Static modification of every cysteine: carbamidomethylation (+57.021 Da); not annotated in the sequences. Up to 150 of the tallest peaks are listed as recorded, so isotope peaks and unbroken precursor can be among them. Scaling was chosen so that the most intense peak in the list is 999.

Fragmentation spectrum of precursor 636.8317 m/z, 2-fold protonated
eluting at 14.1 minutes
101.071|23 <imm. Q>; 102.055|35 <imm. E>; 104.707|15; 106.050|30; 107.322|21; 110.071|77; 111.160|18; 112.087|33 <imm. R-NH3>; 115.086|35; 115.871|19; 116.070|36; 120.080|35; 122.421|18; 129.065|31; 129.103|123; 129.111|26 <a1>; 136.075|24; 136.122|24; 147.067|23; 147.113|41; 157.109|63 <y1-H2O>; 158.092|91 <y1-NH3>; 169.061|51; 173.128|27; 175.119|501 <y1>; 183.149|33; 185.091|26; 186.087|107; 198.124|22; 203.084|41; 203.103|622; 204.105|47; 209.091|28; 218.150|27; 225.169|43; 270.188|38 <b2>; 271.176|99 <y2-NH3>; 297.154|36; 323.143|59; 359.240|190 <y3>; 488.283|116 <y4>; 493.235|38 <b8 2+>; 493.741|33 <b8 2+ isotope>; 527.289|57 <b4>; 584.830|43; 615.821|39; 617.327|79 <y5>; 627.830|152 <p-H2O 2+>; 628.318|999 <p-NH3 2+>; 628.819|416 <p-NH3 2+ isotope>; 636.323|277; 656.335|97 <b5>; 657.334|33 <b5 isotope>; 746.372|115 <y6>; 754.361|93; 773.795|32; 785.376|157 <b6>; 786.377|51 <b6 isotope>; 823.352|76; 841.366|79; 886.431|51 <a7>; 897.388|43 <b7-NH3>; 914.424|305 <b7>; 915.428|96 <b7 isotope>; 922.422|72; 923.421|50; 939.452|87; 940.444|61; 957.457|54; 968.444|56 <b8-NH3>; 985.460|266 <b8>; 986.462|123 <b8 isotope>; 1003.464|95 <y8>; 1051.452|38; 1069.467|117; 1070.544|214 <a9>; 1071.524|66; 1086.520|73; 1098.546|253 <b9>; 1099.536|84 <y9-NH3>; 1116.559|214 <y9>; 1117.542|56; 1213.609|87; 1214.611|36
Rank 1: RIQEEEEALR
Match probability: 99%
Modified residues: none; Elemental formula: C52H89N17O20; Calculated monoisotopic mass: 1271.6470 Da; Bonds covered: 8 of 9; Observed mass: 1271.649 Da; Residues the ladder does not order: Q3-E4

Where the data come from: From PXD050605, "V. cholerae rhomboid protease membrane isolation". Derived from Vibrio cholerae O1 biovar El Tor str. N16961. Peptides were produced with trypsin as the protease. MS used: Orbitrap Fusion Lumos.